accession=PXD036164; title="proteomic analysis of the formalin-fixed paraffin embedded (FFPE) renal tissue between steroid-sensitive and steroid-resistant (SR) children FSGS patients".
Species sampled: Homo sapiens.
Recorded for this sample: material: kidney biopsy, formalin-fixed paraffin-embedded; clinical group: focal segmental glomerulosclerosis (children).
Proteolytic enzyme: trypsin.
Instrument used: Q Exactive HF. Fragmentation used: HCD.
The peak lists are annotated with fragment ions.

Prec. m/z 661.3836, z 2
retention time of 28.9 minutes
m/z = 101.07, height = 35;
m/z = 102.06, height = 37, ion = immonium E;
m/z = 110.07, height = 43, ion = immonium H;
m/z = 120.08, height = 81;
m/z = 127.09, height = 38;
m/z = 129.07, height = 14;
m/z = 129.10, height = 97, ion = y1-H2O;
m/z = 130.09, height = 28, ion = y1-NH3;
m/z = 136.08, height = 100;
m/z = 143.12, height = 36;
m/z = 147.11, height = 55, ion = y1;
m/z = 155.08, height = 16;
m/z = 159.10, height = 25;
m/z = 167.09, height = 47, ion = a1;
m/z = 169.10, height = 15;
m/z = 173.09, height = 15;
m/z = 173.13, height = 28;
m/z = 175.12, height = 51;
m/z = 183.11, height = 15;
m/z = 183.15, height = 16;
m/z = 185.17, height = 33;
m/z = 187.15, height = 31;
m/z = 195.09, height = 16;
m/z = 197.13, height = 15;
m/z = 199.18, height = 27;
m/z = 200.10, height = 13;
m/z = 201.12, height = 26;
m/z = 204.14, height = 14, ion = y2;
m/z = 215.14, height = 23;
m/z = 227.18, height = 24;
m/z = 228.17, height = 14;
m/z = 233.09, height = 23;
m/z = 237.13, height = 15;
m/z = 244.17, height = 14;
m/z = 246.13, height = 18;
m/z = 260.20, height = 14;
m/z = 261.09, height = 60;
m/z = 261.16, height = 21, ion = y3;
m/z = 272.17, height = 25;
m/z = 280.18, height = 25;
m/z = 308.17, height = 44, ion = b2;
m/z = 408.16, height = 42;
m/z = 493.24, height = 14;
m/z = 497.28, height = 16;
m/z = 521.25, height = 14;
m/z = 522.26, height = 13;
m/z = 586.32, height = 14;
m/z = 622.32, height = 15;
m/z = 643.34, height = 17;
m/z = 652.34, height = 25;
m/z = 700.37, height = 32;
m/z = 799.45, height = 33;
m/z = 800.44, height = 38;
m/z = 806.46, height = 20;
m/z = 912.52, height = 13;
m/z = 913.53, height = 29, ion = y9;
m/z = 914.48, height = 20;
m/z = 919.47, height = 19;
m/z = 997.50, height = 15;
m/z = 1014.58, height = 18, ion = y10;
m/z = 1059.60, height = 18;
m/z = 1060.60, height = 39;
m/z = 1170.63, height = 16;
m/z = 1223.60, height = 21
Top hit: H[Carbamidomethyl]LTPVTLELGGK
Estimated confidence: about even, 55%
Runners-up: [Carbamidomethyl]-HLTPVTLELGGK (less likely, 30%)
These differ only in where the modification sits.
Measured neutral mass: 1320.753 Da